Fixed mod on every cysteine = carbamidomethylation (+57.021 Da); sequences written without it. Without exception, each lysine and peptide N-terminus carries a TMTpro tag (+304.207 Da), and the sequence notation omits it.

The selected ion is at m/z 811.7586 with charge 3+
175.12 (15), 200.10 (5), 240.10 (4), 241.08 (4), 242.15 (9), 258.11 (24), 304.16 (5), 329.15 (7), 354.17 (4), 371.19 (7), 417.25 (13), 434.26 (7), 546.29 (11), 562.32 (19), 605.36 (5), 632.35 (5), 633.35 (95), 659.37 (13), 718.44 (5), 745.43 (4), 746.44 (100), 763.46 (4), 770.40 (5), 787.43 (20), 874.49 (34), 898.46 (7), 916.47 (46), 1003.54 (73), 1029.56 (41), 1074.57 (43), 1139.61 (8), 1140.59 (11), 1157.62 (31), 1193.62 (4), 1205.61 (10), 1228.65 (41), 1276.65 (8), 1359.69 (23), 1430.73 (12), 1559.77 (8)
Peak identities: 175.12 y1; 200.10 internal QA; 240.10 internal QE-18; 242.15 internal LQ; 258.11 internal QE; 304.16 y2; 329.15 internal QEA; 371.19 internal LQE; 417.25 y3; 434.26 b1; 546.29 y4; 562.32 b2; 605.36 a3; 633.35 b3; 659.37 y5; 718.44 a4; 746.44 b4; 770.40 y6-17; 787.43 y6; 874.49 b5; 898.46 y7-18; 916.47 y7; 1003.54 b6; 1029.56 y8; 1074.57 b7; 1139.61 y9-18; 1140.59 y9-17; 1157.62 y9; 1205.61 b8; 1228.65 y10; 1276.65 b9; 1359.69 y11; 1430.73 y12; 1559.77 y13
Candidates:
- EQALQEAMAQLEQLELER | high
Chemical formula: C97[13C]7H174N26[15N]2O36S; Monoisotopic mass: 2432.2542 Da; Precursor error: -0.1 ppm; Explained intensity: 97%; Bond coverage: 17 of 17; Protein match: Switching B-cell complex subunit SWAP70 (Swap70, D3ZRE7); Protein positions: 529-546; Measured neutral mass: 2432.254 Da; Order taken from the database: none

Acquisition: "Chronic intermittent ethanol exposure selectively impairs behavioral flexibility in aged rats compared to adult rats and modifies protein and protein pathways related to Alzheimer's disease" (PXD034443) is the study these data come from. Taxonomy: Rattus norvegicus. Conditions of this sample: material: hippocampus; time: aged (70 weeks old at start); tmt mix: ethanol gavage and water gavage rats; fraction: 20. Protein digestion was performed with trypsin. Instrument: Q Exactive HF.